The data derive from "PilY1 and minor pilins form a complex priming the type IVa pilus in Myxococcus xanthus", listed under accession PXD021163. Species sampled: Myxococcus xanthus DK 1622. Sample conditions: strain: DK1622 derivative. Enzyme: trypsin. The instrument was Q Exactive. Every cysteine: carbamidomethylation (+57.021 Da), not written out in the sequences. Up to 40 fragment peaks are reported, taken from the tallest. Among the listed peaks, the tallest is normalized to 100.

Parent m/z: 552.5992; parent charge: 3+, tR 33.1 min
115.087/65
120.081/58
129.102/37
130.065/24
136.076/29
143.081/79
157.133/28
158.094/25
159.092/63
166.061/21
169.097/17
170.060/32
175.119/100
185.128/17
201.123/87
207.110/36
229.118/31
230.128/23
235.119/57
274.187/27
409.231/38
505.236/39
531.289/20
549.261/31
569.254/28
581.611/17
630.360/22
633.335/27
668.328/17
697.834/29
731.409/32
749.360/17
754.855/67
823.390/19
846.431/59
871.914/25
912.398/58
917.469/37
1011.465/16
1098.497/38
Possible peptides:
1. AAAGSSLSVDEVCPHR [very high]
PTMs: only the fixed ones
Chemical formula: C67H110N22O25S
Share of listed intensity explained: 32%
Backbone bonds with an ion: 7 of 15
Source protein: ATP-dependent dethiobiotin synthetase BioD (bioD, Q1DCV7)
Residues: 63-78
Fragment matches:
- 115.087: a2
- 143.081: b2
- 158.094: y1-NH3
- 175.119: y1
- 409.231: y3
- 505.236: y14+++
- 668.328: y5
- 912.398: y7
- 1011.465: y8
- 1098.497: y9